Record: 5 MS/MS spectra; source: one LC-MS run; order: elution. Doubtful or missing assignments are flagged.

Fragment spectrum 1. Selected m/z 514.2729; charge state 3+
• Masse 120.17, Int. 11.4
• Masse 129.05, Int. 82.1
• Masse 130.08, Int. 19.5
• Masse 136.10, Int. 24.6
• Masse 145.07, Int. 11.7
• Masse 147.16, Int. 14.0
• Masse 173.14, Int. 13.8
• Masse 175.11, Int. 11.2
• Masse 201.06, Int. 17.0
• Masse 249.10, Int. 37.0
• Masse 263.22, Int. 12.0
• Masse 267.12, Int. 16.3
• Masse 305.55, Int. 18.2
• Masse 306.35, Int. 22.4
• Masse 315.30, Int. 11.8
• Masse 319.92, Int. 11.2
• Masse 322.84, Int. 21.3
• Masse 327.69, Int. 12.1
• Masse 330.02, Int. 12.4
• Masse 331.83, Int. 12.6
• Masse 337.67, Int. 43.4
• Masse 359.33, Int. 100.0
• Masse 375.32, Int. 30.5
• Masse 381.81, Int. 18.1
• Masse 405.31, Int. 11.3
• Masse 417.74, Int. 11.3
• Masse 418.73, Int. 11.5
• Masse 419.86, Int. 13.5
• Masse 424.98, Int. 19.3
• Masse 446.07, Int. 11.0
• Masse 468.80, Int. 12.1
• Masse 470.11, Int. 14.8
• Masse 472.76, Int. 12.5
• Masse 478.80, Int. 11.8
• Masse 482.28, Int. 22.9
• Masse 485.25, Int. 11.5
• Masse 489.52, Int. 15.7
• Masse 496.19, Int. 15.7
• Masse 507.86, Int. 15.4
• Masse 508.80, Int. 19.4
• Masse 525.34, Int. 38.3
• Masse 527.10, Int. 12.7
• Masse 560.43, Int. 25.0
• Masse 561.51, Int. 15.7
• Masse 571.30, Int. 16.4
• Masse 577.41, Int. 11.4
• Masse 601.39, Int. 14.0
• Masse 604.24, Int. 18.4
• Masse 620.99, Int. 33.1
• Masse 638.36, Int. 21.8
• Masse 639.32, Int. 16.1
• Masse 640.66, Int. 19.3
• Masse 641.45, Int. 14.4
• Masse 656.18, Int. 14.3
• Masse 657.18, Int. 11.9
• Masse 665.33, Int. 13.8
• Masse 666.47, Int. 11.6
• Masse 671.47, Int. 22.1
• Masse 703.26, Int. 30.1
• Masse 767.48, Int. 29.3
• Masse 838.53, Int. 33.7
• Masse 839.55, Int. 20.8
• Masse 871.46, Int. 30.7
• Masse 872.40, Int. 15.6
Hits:
* AKTACEVAEISYKK (90%)
Neutral mass: 1539.797 Da
Assignments: 129.05 y1-H2O+; 136.10 imm Y; 147.16 y1+; 419.86 y7++; 508.80 b10++; 525.34 y4+; 604.24 b6+; 620.99 y11++; 638.36 y5+; 671.47 y12++; 703.26 b7+; 767.48 y6+; 838.53 y7+; 839.55 y7+ M+1

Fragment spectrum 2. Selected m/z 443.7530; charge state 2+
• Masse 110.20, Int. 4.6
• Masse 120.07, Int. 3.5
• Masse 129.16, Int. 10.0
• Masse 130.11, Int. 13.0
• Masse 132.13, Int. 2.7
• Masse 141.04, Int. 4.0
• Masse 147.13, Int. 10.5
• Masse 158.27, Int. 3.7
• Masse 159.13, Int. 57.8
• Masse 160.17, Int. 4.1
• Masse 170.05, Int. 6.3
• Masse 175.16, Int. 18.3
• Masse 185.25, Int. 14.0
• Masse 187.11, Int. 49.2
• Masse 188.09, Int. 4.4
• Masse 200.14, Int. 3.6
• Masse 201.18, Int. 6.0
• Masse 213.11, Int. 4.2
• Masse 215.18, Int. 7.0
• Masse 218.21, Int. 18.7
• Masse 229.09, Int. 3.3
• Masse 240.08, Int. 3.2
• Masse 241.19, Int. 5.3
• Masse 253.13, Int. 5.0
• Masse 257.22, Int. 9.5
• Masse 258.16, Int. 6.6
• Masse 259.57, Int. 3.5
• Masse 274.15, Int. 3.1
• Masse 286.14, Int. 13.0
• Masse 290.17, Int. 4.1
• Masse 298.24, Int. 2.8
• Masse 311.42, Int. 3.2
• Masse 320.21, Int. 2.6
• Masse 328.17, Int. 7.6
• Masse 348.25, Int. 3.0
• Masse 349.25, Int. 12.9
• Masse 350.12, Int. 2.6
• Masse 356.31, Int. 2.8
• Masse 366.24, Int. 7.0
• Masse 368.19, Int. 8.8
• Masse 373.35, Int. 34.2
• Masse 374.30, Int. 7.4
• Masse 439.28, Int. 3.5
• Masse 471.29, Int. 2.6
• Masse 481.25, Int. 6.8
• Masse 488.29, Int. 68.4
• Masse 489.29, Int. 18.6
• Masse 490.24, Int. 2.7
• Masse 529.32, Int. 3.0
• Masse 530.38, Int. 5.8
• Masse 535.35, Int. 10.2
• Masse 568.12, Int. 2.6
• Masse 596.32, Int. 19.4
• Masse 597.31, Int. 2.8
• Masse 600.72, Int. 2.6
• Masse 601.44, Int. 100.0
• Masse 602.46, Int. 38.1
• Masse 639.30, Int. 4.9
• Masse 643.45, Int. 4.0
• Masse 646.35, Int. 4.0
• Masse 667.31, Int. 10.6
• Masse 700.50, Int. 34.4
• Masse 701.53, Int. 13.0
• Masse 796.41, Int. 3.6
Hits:
* DAVIDVVR (50%)
* DAVLDVVR (50%)
Neutral mass: 885.491 Da
Assignments for the first candidate: 159.13 a2+; 175.16 y1+; 187.11 b2+; 257.22 y2-NH3+; 274.15 y2+; 286.14 b3+; 356.31 y3-NH3+; 373.35 y3+; 374.30 y3+ M+1; 471.29 y4-NH3+; 488.29 y4+; 489.29 y4+ M+1; 601.44 y5+; 602.46 y5+ M+1; 700.50 y6+; 701.53 y6+ M+1

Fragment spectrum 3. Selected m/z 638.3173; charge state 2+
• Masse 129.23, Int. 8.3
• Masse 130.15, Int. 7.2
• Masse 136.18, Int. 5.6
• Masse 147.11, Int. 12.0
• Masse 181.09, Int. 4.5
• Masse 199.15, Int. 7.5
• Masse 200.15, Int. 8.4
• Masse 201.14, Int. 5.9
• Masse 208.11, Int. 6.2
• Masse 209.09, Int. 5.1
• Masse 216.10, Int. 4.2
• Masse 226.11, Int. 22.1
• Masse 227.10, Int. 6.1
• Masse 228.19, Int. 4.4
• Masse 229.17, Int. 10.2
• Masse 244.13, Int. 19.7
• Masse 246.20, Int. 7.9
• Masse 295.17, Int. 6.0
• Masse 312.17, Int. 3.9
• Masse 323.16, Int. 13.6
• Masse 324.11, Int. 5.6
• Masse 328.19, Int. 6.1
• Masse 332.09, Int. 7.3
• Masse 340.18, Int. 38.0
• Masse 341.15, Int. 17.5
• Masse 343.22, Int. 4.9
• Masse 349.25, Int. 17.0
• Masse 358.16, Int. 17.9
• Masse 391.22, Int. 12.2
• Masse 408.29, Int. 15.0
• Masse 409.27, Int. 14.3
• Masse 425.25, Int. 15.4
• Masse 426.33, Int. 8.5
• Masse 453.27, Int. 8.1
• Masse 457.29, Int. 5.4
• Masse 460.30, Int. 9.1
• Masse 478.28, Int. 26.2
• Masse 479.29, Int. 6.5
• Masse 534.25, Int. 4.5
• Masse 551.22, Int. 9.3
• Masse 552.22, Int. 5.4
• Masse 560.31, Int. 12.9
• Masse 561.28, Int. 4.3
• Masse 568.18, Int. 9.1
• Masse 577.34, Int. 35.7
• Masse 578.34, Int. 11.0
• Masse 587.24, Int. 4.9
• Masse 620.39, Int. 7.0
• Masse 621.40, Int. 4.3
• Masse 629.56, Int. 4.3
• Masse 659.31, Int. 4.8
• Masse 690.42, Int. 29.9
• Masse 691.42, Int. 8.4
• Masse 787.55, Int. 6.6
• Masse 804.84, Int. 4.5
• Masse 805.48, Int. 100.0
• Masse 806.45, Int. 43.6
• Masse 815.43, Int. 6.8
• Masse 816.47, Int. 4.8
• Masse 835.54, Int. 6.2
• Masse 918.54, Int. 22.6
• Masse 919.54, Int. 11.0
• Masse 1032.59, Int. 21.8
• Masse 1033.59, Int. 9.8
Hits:
* ENNIDIVECVK (90%)
Neutral mass: 1274.620 Da
Assignments: 129.23 y1-H2O+; 147.11 y1+; 216.10 a2+; 226.11 b2-H2O+; 229.17 y2-NH3+; 244.13 b2+; 246.20 y2+; 340.18 b3-H2O+; 349.25 y3+; 358.16 b3+; 453.27 b4-H2O+; 478.28 y4+; 479.29 y4+ M+1; 560.31 y5-NH3+; 561.28 y5-NH3+ M+1; 568.18 b5-H2O+; 577.34 y5+; 578.34 y5+ M+1; 690.42 y6+; 691.42 y6+ M+1; 787.55 y7-H2O+; 805.48 y7+; 806.45 y7+ M+1; 918.54 y8+; 919.54 y8+ M+1; 1032.59 y9+; 1033.59 y9+ M+1

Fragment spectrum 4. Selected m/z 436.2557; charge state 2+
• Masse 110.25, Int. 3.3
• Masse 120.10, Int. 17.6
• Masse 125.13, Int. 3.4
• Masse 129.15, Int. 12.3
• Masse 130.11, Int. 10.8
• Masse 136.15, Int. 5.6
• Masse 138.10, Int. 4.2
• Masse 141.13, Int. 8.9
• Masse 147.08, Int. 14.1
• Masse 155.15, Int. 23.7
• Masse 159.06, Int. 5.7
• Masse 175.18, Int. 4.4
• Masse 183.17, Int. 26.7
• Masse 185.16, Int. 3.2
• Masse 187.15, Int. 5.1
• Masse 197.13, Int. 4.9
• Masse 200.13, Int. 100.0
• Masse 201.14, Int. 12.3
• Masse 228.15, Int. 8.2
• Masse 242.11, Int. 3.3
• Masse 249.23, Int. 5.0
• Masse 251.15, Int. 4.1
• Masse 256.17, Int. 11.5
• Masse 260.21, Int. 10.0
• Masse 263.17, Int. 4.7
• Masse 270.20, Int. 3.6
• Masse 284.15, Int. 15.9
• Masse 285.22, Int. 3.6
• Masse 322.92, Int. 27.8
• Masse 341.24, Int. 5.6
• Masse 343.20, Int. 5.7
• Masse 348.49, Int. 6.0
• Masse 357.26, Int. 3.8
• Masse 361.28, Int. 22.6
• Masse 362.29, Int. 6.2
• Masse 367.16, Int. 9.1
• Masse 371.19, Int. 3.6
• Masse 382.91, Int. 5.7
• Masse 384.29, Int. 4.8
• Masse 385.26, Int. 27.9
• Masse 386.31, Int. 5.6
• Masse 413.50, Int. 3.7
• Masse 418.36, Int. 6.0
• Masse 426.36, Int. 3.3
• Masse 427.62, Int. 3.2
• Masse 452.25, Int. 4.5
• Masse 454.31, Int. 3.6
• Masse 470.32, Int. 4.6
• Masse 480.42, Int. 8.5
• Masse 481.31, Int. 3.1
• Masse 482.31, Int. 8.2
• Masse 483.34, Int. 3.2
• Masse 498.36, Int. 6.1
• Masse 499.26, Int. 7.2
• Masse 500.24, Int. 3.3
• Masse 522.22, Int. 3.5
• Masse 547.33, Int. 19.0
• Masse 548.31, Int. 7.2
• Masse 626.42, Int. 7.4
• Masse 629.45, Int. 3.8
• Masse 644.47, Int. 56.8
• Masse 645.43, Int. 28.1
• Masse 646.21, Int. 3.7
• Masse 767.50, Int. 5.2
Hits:
* NLPWTLK (85%)
Formula: C42H66N10O10
Bonds covered: 5 of 6
Neutral mass: 870.497 Da
Assignments: 129.15 y1-H2O+; 147.08 y1+; 159.06 imm W; 200.13 a2+; 228.15 b2+; 260.21 y2+; 322.92 y5++; 343.20 y3-H2O+; 361.28 y3+; 362.29 y3+ M+1; 547.33 y4+; 548.31 y4+ M+1; 626.42 y5-H2O+; 644.47 y5+; 645.43 y5+ M+1

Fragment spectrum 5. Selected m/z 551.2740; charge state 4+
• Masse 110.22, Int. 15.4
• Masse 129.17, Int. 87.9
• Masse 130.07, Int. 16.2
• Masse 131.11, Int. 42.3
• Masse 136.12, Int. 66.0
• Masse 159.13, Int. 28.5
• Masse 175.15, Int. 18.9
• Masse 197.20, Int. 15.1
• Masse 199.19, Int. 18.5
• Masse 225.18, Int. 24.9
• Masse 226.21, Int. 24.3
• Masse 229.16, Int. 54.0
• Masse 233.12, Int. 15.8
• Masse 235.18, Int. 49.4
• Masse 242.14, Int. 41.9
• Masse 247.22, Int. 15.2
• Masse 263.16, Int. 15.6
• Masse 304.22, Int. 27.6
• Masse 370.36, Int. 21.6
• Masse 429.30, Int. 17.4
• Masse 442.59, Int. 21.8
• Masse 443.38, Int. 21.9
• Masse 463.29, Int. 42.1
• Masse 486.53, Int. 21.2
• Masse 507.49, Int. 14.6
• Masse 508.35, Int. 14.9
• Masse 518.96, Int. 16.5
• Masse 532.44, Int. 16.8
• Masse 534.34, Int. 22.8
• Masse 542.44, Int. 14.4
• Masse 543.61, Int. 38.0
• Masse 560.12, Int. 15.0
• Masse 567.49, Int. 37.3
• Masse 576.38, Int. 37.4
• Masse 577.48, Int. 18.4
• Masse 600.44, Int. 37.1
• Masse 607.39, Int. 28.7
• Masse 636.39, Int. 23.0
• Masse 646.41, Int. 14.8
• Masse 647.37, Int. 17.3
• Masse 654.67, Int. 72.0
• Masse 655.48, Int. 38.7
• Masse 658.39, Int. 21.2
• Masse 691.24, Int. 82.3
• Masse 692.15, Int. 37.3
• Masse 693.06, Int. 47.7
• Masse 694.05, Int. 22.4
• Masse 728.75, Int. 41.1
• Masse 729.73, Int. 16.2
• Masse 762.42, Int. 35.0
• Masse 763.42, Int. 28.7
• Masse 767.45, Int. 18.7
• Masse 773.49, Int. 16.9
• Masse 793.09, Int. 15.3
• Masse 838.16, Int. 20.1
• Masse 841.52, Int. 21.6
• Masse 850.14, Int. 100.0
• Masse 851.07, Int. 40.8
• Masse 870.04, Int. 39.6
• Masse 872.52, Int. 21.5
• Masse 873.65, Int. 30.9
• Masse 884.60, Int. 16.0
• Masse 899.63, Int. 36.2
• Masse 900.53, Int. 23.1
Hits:
* LQYVNEALKDEHWICGQR (90%)
Neutral mass: 2201.067 Da
Assignments: 110.22 imm H; 136.12 imm Y; 159.13 imm W; 175.15 y1+; 225.18 b2-NH3+; 242.14 b2+; 463.29 y4+; 576.38 y5+; 577.48 y5+ M+1; 636.39 y10++; 654.67 y16+++; 693.06 y11++; 728.75 y12++; 762.42 y6+; 793.09 y13++; 850.14 y14++; 899.63 y15++ or y7+

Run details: Proteins were cut into peptides with trypsin. Mass spectrometer Orbitrap Fusion, fragmentation HCD. The fragment scans are low resolution (about ±0.5 m/z).